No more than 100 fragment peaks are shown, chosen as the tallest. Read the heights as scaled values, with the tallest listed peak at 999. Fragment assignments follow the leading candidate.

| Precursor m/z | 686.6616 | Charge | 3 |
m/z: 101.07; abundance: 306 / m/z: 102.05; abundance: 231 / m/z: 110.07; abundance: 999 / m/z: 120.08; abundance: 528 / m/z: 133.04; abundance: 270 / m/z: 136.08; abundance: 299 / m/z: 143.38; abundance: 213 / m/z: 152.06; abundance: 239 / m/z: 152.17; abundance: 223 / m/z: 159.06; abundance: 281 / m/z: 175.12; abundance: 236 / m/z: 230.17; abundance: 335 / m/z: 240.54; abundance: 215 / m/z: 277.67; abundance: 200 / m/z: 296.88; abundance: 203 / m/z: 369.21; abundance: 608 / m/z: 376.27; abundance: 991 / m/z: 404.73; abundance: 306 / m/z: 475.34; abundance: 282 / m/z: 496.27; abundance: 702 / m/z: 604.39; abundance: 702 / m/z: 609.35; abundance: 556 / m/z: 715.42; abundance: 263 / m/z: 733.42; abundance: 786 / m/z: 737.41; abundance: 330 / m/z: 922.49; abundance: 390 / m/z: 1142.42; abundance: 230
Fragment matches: 376.27 -> y1; 475.34 -> y2; 604.39 -> y3; 733.42 -> y4; 496.27 -> b2; 609.35 -> b3; 737.41 -> b4; 369.21 -> b4²⁺; 404.73 -> b5²⁺; 922.49 -> b6; 715.42 -> y4-H2O; 101.07 -> immonium Q; 102.05 -> immonium E; 110.07 -> immonium H; 133.04 -> immonium C(cam); 136.08 -> immonium Y; 230.17 -> intact tag
Hits:
1. [TMT6plex]-HELQANC[Carbamidomethyl]Y[Phospho]EEVK[TMT6plex] (very strong, 99%)
Modified residues: a TMT 6/10/11-plex tag on the N-terminus, carbamidomethylation on C7, phosphorylation on Y8 and a TMT 6/10/11-plex tag on K12 | Formula: C80[13C]8H139N20[15N]2O30PS | Theoretical neutral mass: 2056.9695 Da | Matched intensity: 76% | Bonds covered: 9 of 11 | Protein: Cofilin-1 (Cfl1, P18760)

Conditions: The origin of the sample is Mus musculus. Experimental condition: method: TMT labelled, phosphopeptide enrichment, LC-MS/MS; extract: phosphotyrosine enrichment. Protein digestion was performed with trypsin. Peptide fragmentation: HCD.